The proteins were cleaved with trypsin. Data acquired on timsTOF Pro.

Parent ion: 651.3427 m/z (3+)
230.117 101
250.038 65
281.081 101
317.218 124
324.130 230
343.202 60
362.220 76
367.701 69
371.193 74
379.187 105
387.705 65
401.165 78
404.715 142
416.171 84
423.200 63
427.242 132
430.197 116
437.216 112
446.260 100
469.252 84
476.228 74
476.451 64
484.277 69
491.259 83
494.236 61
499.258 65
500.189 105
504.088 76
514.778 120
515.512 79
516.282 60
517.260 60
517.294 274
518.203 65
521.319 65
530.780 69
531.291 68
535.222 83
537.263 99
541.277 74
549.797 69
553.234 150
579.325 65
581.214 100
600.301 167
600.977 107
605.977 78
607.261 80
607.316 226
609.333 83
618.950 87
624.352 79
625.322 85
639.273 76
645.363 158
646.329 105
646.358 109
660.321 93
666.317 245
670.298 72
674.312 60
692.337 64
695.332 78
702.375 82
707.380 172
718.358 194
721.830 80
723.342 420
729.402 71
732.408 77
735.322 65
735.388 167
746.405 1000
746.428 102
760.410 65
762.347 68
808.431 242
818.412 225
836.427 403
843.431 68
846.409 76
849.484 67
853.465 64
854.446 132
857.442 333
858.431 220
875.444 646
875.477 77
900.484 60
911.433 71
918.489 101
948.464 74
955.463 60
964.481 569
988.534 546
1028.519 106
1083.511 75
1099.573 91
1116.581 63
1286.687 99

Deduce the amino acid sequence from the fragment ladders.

Precursor neutral mass is 1951.006 Da (m/z 651.3427, charge state 3+).

y series, reading in from the C-terminus, initial value water plus a proton (19.018):
y? 317.218: +298.200 = an unassigned stretch
y? 446.260: +129.042 = E
y? 517.294: +71.034 = A
y? 645.363: +128.069 = Q
y? 746.405: +101.042 = T
y? 875.444: +129.039 = E
y? 988.534: +113.090 = L/I
y? 1116.581: +128.047 = Q
y? 1286.687: +170.106 = a gap (could be A + V, or G + L/I, in either order)
Delta (MH+ - last y): 665.33 = an unassigned stretch

The b ions, taken from the N-terminus, build up from a proton (1.007):
b2 230.117: +229.110 = a gap (could be Q + T, in either order)
b4 416.171: +186.054 = a gap (could be A + D, or E + G, in either order)
b5 553.234: +137.063 = H
b6 666.317: +113.083 = L/I
b7 723.342: +57.025 = G
b8 836.427: +113.085 = L/I
b9 964.481: +128.054 = Q

So far the sequence reads <229.110><186.054>HLGLQLETQAE<298.200>, with masses in place of the unread parts. I and L are not distinguished.

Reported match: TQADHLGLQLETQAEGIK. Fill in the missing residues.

229.110 Da is TQ, whose residues add up to 229.106.
186.054 Da is AD, whose residues add up to 186.064.
298.200 Da is GIK, whose residues add up to 298.200.
The whole peptide comes to 1951.001 Da, against 1951.006 measured.

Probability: 99%
Peaks accounted for: 317.218 [y3] | 446.260 [y4] | 517.294 [y5] | 645.363 [y6] | 746.405 [y7] | 875.444 [y8] | 988.534 [y9] | 1116.581 [y10] | 1286.687 [y12] | 230.117 [b2] | 416.171 [b4] | 553.234 [b5] | 666.317 [b6] | 723.342 [b7] | 836.427 [b8] | 964.481 [b9] | 718.358 [b13++] | 818.412 [b15++] | 857.442 [y8-H2O] | 858.431 [y8-NH3] | 1099.573 [y10-NH3] | 549.797 [y10-H2O++] | 760.410 [y14-NH3++] | 535.222 [b5-H2O] | 530.780 [b10-NH3++] | 808.431 [a8] | 324.130 [int ADH] | 371.193 [int QLE] | 423.200 [int DHLG] | 437.216 [int ADHL] | 484.277 [int LQLE]